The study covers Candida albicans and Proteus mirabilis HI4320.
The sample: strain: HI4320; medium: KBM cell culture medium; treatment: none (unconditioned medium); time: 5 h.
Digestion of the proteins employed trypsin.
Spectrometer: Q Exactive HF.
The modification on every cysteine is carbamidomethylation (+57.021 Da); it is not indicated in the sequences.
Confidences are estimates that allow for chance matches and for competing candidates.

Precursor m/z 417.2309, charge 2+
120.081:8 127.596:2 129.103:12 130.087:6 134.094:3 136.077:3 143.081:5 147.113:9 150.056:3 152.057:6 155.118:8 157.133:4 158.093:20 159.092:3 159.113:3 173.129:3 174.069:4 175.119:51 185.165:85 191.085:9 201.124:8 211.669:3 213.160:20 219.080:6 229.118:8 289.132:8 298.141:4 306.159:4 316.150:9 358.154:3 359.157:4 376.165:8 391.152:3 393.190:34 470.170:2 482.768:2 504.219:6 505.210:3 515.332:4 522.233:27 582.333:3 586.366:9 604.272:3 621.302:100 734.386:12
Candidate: VIVESMR
Match confidence: 0.99
Calculated mass: 832.4477 Da; Precursor error: -0.5 ppm; Explained intensity: 79%; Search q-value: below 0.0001; Taxon: Proteus mirabilis
Peaks accounted for:
158.093  y1-NH3
175.119  y1
185.165  a2
191.085  internal SM-CO
201.124  internal VE-CO
213.160  b2
219.080  internal SM
229.118  internal VE
289.132  y2-NH3
298.141  internal VES-H2O
306.159  y2
316.150  internal VES
376.165  y3-NH3
393.190  y3
504.219  y4-H2O
505.210  y4-NH3
522.233  y4
604.272  y5-NH3
621.302  y5
734.386  y6